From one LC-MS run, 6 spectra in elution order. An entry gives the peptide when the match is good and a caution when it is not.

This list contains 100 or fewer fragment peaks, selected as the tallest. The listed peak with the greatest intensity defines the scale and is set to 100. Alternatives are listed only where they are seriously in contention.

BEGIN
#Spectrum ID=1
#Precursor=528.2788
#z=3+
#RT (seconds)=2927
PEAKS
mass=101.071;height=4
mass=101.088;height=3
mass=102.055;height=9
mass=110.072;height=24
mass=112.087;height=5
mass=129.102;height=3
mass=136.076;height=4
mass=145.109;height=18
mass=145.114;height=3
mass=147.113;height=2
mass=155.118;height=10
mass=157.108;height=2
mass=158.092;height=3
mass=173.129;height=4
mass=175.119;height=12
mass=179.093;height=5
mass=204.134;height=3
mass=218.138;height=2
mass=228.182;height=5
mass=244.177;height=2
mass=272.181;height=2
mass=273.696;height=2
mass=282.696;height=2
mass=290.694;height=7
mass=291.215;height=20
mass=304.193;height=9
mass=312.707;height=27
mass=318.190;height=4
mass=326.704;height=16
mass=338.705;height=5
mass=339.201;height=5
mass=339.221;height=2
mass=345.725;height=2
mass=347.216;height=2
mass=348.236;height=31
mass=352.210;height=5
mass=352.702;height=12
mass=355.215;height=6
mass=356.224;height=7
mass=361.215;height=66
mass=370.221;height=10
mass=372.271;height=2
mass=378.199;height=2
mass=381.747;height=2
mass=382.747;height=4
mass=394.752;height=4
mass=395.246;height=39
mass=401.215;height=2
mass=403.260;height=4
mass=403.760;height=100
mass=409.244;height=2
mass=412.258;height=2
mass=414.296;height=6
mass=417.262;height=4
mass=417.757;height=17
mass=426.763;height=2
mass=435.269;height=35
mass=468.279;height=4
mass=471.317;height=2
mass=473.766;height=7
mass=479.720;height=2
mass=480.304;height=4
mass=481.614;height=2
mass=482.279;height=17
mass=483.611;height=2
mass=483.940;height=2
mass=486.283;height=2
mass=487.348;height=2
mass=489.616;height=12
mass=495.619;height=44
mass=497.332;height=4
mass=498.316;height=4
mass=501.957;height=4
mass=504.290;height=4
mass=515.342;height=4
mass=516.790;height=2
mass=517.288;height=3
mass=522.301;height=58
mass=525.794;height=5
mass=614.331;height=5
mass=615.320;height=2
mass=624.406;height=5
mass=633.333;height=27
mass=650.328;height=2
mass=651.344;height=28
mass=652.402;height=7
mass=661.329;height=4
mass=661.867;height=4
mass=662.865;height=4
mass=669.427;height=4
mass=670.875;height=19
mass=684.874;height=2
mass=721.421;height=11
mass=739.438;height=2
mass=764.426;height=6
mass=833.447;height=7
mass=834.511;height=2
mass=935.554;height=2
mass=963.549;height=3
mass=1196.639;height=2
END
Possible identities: {"[iTRAQ4plex]-LRTHS[Phospho]IESSGK[iTRAQ4plex]": "near certain, 99%"}
Monoisotopic mass: 1581.8120 Da
Explained peaks:
102.055,Imm-E
110.072,Imm-H
112.087,Imm-R-NH3
145.109,intact tag
218.138,y3^2
291.215,y1
318.190,b4-NH3^2
326.704,b4^2
348.236,y2
361.215,b5-H3PO4^2
414.296,b2
417.262,y3-H2O
417.757,b6-H3PO4^2
435.269,y3
482.279,b7-H3PO4^2
487.348,a3
495.619,precursor-H3PO4^3
497.332,b3-H2O
498.316,b3-NH3
504.290,y4-H2O
515.342,b3
522.301,y4
525.794,b8-H3PO4^2
614.331,y10-H3PO4^2
624.406,a4
633.333,y5-H2O
651.344,y5
652.402,b4
721.421,b5-H3PO4
764.426,y6
833.447,y7-H3PO4
834.511,b6-H3PO4
963.549,b7-H3PO4

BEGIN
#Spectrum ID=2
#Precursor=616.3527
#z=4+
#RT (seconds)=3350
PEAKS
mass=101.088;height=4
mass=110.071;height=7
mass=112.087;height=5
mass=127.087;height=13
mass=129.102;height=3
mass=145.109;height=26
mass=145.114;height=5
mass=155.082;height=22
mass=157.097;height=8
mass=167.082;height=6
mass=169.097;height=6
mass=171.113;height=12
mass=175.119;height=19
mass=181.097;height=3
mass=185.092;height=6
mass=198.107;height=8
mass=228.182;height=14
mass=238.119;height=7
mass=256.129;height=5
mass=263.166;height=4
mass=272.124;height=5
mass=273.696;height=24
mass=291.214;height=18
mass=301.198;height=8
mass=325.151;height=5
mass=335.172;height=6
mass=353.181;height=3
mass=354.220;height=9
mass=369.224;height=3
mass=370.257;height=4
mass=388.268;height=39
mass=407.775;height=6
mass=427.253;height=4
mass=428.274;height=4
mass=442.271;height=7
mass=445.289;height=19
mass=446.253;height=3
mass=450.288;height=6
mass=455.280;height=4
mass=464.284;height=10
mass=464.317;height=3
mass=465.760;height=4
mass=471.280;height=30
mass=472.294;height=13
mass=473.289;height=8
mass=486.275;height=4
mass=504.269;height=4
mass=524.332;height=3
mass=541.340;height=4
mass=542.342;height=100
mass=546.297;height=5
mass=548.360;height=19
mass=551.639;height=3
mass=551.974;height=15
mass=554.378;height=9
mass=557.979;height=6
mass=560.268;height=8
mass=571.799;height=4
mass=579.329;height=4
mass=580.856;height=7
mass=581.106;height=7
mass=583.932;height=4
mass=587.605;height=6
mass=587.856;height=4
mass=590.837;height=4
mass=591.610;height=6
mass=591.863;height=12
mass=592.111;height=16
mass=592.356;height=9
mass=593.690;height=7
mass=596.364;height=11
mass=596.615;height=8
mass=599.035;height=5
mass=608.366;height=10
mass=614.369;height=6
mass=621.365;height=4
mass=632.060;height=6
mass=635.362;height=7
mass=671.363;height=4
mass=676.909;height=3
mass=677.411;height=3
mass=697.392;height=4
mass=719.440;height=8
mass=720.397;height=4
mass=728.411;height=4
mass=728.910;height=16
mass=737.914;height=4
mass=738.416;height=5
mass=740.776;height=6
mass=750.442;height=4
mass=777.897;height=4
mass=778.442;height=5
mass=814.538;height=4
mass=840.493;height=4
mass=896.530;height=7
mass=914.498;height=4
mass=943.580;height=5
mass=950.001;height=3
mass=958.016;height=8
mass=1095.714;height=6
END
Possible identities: {"[iTRAQ4plex]-RTS[Phospho]PSK[iTRAQ4plex]PSSAPALK[iTRAQ4plex]PGPK[iTRAQ4plex]": "likely, 70%", "[iTRAQ4plex]-RTSPS[Phospho]K[iTRAQ4plex]PSSAPALK[iTRAQ4plex]PGPK[iTRAQ4plex]": "long shot, 15%", "[iTRAQ4plex]-RT[Phospho]SPSK[iTRAQ4plex]PSSAPALK[iTRAQ4plex]PGPK[iTRAQ4plex]": "long shot, 10%"}
Explained peaks for the first candidate:
112.087,Imm-R-NH3
145.109,intact tag
238.119,int SAP-H2O
256.129,int SAP
272.124,int PSS
291.214,y1
370.257,y2-H2O
388.268,y2
407.775,y5^2
445.289,y3
464.284,b6-H3PO4^2
464.317,y6^2
471.280,b3-H3PO4
504.269,b6-H2O^2
524.332,y4-H2O
542.342,y4
548.360,y8^2
554.378,int PALK[iTRAQ4plex]
591.863,precursor-H3PO4^4
592.111,precursor-H3PO4^4 isotope
592.356,precursor-H3PO4^4 2nd isotope
632.060,y15^3
635.362,b10-H3PO4^2
719.440,y12^2
728.411,int PSK[iTRAQ4plex]PSS
814.538,y5
1095.714,y8

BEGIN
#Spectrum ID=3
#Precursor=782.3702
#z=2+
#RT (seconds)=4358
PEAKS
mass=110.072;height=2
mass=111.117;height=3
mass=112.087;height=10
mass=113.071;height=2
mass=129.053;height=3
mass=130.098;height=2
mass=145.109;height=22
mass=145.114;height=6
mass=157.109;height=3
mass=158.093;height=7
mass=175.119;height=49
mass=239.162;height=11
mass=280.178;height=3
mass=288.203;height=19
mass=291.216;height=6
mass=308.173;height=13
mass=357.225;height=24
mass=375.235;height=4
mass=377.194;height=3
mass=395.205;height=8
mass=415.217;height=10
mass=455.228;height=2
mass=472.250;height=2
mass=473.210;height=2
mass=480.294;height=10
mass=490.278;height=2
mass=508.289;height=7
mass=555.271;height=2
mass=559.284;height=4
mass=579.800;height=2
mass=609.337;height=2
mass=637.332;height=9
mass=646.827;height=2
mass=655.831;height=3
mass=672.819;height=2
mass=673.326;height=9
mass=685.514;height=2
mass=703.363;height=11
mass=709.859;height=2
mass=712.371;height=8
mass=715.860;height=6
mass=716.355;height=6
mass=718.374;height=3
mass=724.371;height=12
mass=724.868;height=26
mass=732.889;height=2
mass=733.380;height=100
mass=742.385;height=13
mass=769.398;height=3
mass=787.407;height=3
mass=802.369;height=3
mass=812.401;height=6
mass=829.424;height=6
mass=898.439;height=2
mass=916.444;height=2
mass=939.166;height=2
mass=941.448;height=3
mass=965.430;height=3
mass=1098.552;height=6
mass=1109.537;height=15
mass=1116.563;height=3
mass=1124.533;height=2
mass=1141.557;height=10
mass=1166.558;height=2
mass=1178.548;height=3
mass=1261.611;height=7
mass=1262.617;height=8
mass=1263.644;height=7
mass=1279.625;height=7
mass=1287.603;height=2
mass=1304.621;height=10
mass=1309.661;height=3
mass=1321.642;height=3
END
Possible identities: {"[iTRAQ4plex]-YSLEGGRSDS[Phospho]LR": "near certain, 99%"}
Monoisotopic mass: 1562.7212 Da
Explained peaks:
112.087,Imm-R-NH3
145.109,intact tag
157.109,y1-H2O
158.093,y1-NH3
175.119,y1
280.178,a1
288.203,y2
308.173,b1
357.225,y3-H3PO4
377.194,b2-H2O
395.205,b2
415.217,y8-H3PO4^2
472.250,y4-H3PO4
480.294,a3
490.278,b3-H2O
508.289,b3
555.271,b9^2
559.284,y5-H3PO4
579.800,y11-H3PO4^2
609.337,a4
637.332,b4
733.380,precursor-H3PO4^2
829.424,y8-H3PO4
1109.537,b9
1178.548,b10-H3PO4

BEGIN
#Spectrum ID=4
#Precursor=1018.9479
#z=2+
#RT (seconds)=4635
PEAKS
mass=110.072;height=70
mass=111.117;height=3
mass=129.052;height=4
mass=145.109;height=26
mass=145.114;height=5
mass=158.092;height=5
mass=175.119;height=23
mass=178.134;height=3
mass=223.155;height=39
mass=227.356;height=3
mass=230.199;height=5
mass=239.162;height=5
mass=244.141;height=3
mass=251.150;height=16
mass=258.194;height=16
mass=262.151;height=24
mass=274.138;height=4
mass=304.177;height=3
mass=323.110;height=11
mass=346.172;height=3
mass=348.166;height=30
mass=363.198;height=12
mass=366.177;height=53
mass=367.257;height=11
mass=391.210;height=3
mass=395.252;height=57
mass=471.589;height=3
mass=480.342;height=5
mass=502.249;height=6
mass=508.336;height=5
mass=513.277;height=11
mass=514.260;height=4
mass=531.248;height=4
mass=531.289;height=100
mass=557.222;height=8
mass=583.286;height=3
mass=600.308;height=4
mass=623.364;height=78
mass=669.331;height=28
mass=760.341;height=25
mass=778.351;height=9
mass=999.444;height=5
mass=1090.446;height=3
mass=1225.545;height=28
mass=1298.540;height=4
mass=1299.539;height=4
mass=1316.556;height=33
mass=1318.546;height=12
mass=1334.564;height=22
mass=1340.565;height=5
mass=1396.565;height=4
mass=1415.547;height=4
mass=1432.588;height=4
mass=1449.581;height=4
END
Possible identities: {"[iTRAQ4plex]-IHIDPESQDC[Carbamidomethyl]S[Phospho]PATSR": "very likely, 95%"}
Monoisotopic mass: 2035.8792 Da
Explained peaks:
110.072,Imm-H
145.109,intact tag
158.092,y1-NH3
175.119,y1
223.155,int HI-CO
230.199,a1
244.141,y2-H2O
251.150,int HI
258.194,b1
262.151,y2
346.172,y3-NH3
363.198,y3
366.177,int HID
367.257,a2
395.252,b2
480.342,a3
508.336,b3
513.277,y5-H2O
514.260,y5-NH3
531.289,y5
557.222,int PESQD
600.308,y6-H3PO4
623.364,b4
760.341,y7-H3PO4
1316.556,y12-H3PO4

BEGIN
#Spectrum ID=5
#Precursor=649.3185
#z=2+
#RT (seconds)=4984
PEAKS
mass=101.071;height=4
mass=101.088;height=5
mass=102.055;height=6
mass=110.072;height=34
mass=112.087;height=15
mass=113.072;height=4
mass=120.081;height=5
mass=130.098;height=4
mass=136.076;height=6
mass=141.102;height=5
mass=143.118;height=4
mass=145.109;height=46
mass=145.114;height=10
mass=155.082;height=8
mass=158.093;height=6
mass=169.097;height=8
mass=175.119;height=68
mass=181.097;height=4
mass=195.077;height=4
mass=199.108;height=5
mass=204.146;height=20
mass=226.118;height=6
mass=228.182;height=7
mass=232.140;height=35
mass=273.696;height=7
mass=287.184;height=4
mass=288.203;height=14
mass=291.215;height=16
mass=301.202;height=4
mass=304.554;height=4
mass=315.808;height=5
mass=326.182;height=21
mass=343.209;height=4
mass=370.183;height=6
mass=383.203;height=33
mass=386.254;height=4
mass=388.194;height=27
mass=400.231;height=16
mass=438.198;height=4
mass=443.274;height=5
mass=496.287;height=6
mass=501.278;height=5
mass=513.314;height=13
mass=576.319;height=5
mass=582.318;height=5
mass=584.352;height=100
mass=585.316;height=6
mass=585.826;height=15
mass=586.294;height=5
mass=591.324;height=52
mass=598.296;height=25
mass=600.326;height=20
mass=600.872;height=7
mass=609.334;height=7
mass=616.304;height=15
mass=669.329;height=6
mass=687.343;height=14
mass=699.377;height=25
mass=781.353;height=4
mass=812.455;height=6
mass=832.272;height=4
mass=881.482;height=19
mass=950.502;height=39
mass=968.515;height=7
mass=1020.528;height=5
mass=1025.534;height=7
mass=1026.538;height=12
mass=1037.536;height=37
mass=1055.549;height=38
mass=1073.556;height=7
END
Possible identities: {"[iTRAQ4plex]-SSS[Phospho]LDALGPAR": "very likely, 95%"}
Monoisotopic mass: 1296.6197 Da
Explained peaks:
112.087,Imm-R-NH3
141.102,int PA-CO
145.109,intact tag
155.082,int GP
158.093,y1-NH3
169.097,int PA
175.119,y1
204.146,a1
226.118,int GPA
232.140,b1
326.182,y3-NH3
343.209,y3
383.203,y4-NH3
388.194,b3-H3PO4
400.231,y4
496.287,y5-NH3
501.278,b4-H3PO4
513.314,y5
584.352,y6
600.326,precursor-H3PO4^2
616.304,b5-H3PO4
687.343,b6-H3PO4
699.377,y7
812.455,y8
881.482,y9-H3PO4
968.515,y10-H3PO4
1025.534,b10-H3PO4

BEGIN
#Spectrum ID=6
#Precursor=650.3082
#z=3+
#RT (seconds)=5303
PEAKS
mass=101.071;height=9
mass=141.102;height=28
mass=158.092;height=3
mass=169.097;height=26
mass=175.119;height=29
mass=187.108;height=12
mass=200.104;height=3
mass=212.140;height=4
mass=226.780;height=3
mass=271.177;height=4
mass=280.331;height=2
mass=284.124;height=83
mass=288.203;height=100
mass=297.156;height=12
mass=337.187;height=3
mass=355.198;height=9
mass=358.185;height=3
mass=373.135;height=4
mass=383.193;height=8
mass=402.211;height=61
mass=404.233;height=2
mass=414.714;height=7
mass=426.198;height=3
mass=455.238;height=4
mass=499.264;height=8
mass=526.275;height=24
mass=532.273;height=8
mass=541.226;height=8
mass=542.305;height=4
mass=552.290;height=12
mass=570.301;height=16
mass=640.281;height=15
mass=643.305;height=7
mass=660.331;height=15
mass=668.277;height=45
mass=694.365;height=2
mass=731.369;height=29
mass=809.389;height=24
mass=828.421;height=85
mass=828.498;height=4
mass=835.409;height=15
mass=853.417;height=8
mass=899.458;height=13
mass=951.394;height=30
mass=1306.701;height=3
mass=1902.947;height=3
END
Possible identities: {"[iTRAQ4plex]-STS[Phospho]PAPADVAPAQEDLR": "very likely, 95%"}
Monoisotopic mass: 1947.9061 Da
Explained peaks:
101.071,Imm-Q
141.102,int PA-CO
158.092,y1-NH3
169.097,int PA
175.119,y1
200.104,int AQ
271.177,y2-NH3
284.124,int PAD
288.203,y2
297.156,int PAQ
337.187,int PAPA
373.135,int QED
383.193,int PADV
402.211,b3-H3PO4
414.714,y7^2
426.198,int PAQE
499.264,b4-H3PO4
532.273,y4
541.226,int PAQED
570.301,b5-H3PO4
640.281,a5
643.305,y5-NH3
660.331,y5
668.277,b5
731.369,y6
828.421,y7
853.417,b8-H3PO4
899.458,y8
951.394,b8

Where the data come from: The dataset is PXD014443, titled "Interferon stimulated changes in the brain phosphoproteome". The biological source of the sample is Mus musculus. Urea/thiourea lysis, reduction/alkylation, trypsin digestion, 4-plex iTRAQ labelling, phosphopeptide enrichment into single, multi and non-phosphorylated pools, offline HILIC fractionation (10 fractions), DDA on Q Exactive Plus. Experimental condition: material: primary astrocytes; extract: singly phosphorylated peptides; fraction: 2. The peptides come from proteins digested with trypsin.